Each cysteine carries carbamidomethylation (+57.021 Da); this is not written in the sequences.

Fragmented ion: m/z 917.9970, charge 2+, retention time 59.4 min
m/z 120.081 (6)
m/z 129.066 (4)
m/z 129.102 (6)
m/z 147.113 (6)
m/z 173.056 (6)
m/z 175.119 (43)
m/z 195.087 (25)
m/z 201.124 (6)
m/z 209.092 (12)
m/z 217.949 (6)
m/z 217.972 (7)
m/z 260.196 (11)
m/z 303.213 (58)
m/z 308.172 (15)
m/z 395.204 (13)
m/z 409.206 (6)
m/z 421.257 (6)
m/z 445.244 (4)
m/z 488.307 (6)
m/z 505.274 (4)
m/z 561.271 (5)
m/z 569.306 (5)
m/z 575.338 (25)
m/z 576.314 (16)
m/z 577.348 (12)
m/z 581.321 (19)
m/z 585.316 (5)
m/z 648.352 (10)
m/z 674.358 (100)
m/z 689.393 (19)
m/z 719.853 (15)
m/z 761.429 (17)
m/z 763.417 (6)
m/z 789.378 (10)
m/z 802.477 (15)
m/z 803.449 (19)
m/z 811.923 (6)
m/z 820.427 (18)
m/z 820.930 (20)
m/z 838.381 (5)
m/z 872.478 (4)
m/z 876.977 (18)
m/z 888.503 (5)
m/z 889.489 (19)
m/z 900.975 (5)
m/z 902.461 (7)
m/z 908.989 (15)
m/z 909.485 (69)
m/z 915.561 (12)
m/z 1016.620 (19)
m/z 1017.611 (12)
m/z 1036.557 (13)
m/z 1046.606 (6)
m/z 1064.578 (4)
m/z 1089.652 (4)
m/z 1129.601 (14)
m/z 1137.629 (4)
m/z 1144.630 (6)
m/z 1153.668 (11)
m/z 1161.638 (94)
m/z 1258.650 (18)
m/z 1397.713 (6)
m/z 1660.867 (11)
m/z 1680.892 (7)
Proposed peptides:
* HGILRENIIDLSNANR	very strong, 99%
Modifications: none
Elemental formula: C77H131N27O25
Precursor error: -0.8 ppm
Bonds covered: 11 of 15
Observed mass: 1833.979 Da
Assigned peaks:
175.119,y1+
195.087,b2+
201.124,internal-LS
308.172,b3+
421.257,b4+
561.271,y5+
577.348,b5+
581.321,b10++
674.358,y6+
789.378,y7+
820.427,b7+
902.461,y8+
908.989,prec-H2O++
909.485,prec-NH3++
1046.606,b9+
1129.601,y10+
1144.630,b10-NH3+
1161.638,b10+
1258.650,y11+
1397.713,y12-NH3+
1660.867,b15+
1680.892,y15-NH3+

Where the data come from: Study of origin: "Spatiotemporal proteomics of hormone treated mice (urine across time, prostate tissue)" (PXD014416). Species: Mus musculus. Experimental condition: material: urine; treatment: untreated (before hormone pellet); time: 0 weeks. Digestion enzyme: trypsin. Instrument: Q Exactive (fragmentation by HCD).